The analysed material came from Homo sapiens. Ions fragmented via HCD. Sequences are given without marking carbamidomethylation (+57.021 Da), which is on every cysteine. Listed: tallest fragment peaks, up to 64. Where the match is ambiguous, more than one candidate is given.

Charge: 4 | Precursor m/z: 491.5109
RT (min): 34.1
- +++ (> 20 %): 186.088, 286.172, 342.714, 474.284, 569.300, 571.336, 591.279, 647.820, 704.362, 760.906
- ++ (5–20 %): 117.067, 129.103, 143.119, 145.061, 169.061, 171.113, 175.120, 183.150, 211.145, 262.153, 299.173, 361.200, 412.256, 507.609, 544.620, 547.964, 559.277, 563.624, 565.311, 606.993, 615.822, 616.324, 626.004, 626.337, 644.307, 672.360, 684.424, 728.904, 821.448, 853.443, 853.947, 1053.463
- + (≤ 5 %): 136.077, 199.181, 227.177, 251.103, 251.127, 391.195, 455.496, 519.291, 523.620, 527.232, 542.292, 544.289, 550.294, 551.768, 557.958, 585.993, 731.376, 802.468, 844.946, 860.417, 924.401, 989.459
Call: SGLGQLILKEEM[Oxidation]EKESR - near certain, 99%
Modifications: oxidation on M12 | Theoretical neutral mass: 1962.0092 Da | Precursor error: +2.7 ppm | Cleavages seen: 13 of 16 | From protein: Actin-binding LIM protein 1 (ABLIM1, O14639) | Residues: 612-628 | Organism: Homo sapiens | Observed mass: 1962.014 Da
Ion assignments: 117.067 (a2), 145.061 (b2), 175.120 (y1), 262.153 (y2), 299.173 (int LGQ), 391.195 (y3), 412.256 (int LGQL), 455.496 (y15^4+), 507.609 (y12^3+), 519.291 (y4), 527.232 (y8^2+), 550.294 (y13^3+), 559.277 (y9-CH4SO^2+), 569.300 (y14^3+), 591.279 (y9^2+), 606.993 (y15^3+), 615.822 (y10-CH4SO^2+), 616.324 (y10-CH4SO^2+ iso1), 626.004 (y16^3+), 626.337 (y16^3+ iso1), 647.820 (y10^2+), 704.362 (y11^2+), 728.904 (y12-CH4SO^2+), 731.376 (y6-CH4SO), 760.906 (y12^2+), 821.448 (y14-CH4SO^2+), 853.443 (y14^2+), 853.947 (y14^2+ iso1), 860.417 (y7-CH4SO), 989.459 (y8-CH4SO), 1053.463 (y8)